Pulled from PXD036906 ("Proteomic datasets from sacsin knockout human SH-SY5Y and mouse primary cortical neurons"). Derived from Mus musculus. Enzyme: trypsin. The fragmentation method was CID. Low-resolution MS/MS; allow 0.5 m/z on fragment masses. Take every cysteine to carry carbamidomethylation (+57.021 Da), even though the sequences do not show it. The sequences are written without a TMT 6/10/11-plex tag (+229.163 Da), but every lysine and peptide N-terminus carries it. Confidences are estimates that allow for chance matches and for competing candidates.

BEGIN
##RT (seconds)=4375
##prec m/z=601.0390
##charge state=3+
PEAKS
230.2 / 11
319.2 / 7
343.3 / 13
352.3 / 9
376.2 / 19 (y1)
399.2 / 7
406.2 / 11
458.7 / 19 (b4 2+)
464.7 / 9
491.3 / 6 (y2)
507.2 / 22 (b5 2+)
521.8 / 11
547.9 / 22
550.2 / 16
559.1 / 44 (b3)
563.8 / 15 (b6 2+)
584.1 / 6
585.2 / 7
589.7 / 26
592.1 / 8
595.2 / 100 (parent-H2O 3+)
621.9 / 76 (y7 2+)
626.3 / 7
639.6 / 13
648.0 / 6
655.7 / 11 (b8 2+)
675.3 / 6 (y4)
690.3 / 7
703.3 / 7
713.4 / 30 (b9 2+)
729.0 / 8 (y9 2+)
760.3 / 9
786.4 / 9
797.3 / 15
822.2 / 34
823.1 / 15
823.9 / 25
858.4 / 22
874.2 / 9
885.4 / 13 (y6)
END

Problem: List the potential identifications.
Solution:
1. DVDKPLAIDK	99%